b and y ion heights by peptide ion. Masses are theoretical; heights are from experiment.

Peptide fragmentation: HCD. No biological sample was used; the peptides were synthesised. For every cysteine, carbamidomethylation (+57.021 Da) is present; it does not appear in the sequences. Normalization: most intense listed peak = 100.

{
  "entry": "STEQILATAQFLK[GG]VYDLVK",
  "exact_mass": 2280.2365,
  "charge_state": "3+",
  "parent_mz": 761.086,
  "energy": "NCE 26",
  "mass": [861.993,805.451,918.535,769.932,446.188,559.272,982.564,1047.086,978.562,736.424,189.087,637.356,719.409,1091.646,1238.714,743.393,619.861,474.292,147.113,672.356,546.327,1366.773,318.130,359.265,683.890,489.785,246.181,1437.810,844.441,1538.858,1609.895,915.478,1043.537,1190.605],
  "abundance": [100.0,60.0,46.0,35.0,32.0,27.0,24.0,24.0,23.0,20.0,17.0,17.0,17.0,14.0,14.0,13.0,11.0,10.0,9.0,9.0,7.0,7.0,6.0,6.0,6.0,5.0,4.0,4.0,3.0,3.0,3.0,2.0,2.0,2.0],
  "ann": ["y14++","y13++","y15++","y12++","b4","b5","y16++","y17++","y7","y6","b2","y5","y11++","y8","y9","b7","y9++","y4","y1","b6","y8++","y10","b3","y3","y10++","y7++","y2","y11","b8","y12","y13","b9","b10","b11"]
}

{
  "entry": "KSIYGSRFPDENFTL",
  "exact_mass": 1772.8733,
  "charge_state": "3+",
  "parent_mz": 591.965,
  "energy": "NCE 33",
  "mass": [132.102,697.839,233.150,576.296,640.817,771.373,216.134,329.218,470.256,396.722,492.282,821.897,792.436,939.505,518.782,636.335,1151.584,549.303],
  "abundance": [100.0,96.6,61.4,29.6,27.3,21.6,9.1,9.1,5.7,4.5,4.5,4.5,3.4,3.4,2.3,2.3,2.3,1.1],
  "ann": ["y1","b12++","y2","b10++","b11++","b13++","b2","b3","b8++","b7++","b4","b14++","b7","b8","b9++","b6","b10","b5"]
}

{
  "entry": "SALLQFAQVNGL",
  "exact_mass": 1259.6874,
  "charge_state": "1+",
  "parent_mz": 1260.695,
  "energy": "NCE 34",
  "mass": [272.160,385.245,660.372,513.303,731.409,159.076,303.166,859.467,958.536,189.123],
  "abundance": [100.0,41.0,21.0,18.0,13.0,10.0,7.0,6.0,4.0,2.0],
  "ann": ["b3","b4","b6","b5","b7","b2","y3","b8","b9","y2"]
}